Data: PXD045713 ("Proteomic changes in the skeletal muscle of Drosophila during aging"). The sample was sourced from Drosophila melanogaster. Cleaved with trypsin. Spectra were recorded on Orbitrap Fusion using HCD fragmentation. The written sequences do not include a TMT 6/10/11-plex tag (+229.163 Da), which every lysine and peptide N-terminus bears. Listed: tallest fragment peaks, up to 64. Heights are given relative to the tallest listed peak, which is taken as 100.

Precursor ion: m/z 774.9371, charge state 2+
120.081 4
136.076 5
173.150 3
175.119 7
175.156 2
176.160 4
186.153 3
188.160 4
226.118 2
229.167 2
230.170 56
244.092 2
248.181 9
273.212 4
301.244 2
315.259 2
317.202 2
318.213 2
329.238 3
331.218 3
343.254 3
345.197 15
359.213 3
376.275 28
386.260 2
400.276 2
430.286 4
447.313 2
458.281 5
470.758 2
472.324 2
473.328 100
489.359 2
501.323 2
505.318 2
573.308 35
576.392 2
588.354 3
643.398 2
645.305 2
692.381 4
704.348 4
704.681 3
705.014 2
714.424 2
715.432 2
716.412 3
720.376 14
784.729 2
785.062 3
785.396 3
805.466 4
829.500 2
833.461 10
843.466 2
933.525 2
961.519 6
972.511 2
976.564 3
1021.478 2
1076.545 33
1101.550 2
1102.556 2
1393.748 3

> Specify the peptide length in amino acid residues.
9 residues in total.

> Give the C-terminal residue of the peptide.
It is lysine (K).

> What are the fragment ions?
  120.081 Imm-F
  230.170 whole tag
  244.092 internal-QD
  317.202 a1
  345.197 b1
  376.275 y1
  430.286 a2
  458.281 b2
  473.328 y2
  573.308 b3
  588.354 y3
  692.381 a4
  716.412 y4
  720.376 b4
  805.466 a5
  829.500 y5
  833.461 b5
  933.525 a6
  961.519 b6
  976.564 y6
  1076.545 b7

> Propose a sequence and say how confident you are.
1. DLDFLQDPK, probability 99%

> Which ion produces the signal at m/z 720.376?
The peak at m/z 720.376 is the ion b4, which here means the first 4 residues (DLDF), charge 1+.

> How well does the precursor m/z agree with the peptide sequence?
Taking 774.9373 as the calculated m/z, the error equals -0.3 ppm.

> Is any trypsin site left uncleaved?
No.